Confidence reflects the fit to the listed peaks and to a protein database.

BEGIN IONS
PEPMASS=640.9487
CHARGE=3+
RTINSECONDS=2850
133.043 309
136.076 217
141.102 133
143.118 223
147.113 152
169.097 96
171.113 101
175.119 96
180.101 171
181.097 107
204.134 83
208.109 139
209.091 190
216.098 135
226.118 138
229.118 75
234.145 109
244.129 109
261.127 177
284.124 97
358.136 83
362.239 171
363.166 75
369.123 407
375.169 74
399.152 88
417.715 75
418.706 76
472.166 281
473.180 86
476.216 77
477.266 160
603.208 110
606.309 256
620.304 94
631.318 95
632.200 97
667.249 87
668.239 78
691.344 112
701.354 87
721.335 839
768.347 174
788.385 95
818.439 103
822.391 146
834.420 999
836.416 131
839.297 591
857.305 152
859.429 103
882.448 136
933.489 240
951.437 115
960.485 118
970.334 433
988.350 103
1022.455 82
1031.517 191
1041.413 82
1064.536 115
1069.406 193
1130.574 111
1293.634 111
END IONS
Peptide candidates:
1. QPC[+57.0215]PSDGDMVIDEDKSK [confident, 99%]
Modifications: carbamidomethylation on C3; Formula: C77H125N21O32S2; Calculated mass: 1919.8241 Da; Share of listed intensity explained: 61%; Taxon: Mus musculus; Neutral mass: 1919.824 Da; Stretches of unproven order: Q1-P2, P4-D8
Peak annotations:
- y1 +K, 147.11
- y2 +S, 234.15
- y3 +K, 362.24
- y4 +D, 477.27
- y5 +E, 606.31
- y6 +D, 721.34
- y7 +I, 834.42
- y7^2, 417.72
- y8 +V, 933.49
- y9 +M, 1064.54
- y14^2, 768.35
- b2 +QP, 226.12
- b8, 857.31
- b9 +M, 988.35
- b2-18, 208.11
- b2-17, 209.09
- b3-17, 369.12
- b6-18, 667.25
- b6-17, 668.24
- b8-18, 839.30
- b9-18, 970.33
- b10-18, 1069.41
- int(ID), 229.12
- int(DK), 244.13
- int(PSDGD), 472.17
- int(PSDGDM), 603.21
- imm(C(cam)), 133.04

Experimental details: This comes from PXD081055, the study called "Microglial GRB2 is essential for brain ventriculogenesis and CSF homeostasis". The sample derives from Mus musculus. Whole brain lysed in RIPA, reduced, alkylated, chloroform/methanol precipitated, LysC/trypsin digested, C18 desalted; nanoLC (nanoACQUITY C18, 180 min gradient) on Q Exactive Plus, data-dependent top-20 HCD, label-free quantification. Experimental condition: material: whole brain; genotype: microglia-specific Grb2 knockout (Cx3cr1-Cre Grb2 fl/fl); health: hydrocephalus. Peptides were produced with trypsin as the protease. Instrument: Q Exactive Plus, HCD.